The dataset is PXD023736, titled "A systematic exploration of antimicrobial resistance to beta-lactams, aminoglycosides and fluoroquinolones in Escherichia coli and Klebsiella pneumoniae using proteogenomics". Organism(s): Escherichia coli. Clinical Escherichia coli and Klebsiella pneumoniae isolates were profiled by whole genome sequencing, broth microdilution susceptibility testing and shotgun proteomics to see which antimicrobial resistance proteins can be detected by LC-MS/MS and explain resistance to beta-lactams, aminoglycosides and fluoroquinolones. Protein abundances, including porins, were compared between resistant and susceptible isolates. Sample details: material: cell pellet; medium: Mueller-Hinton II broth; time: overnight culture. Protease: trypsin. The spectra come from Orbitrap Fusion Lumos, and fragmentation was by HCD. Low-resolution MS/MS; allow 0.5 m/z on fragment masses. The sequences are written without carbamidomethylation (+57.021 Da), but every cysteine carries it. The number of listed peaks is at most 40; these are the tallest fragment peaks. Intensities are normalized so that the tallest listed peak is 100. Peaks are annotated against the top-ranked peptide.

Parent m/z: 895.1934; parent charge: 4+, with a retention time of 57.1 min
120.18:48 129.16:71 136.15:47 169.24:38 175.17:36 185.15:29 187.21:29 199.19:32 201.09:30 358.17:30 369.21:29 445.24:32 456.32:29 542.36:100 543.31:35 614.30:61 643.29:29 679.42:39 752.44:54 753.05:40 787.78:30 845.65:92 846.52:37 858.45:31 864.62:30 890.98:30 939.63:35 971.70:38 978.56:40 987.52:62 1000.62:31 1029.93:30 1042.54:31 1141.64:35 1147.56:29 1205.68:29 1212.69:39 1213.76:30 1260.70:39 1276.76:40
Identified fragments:
Imm-F	120.18
a1	129.16
Imm-Y	136.15
y1	175.17
y5	445.24
b4	456.32
y6	542.36
y6 isotope	543.31
b6	614.30
y7	679.42
b8	858.45
y24^3+	864.62
precursor-H2O^4+	890.98
b17^2+	939.63
b9	987.52
y10	1042.54
y32^3+	1141.64
b10	1147.56
y11	1205.68
b11	1260.70
y12	1276.76
Ranking:
  RAVEGTPFECLKDAFVGPTLIAYSM[+15.9949]EHPGAAAR, very strong
Molecular formula: C158H245N43O48S2
Calculated mass: 3576.7494 Da
Precursor mass error: -1.4 ppm
Explained intensity: 56%
Bond coverage: 15 of 32
Protein: Large ribosomal subunit protein uL10 (rplJ, P0A7J5)
Residues: 62-94
Taxon: Escherichia coli
Precursor neutral mass: 3576.744 Da
Stretches of unproven order: A2-E4, G5-T6, P7-F8, K12-G17, P18-I21, S24-E26, G29-A32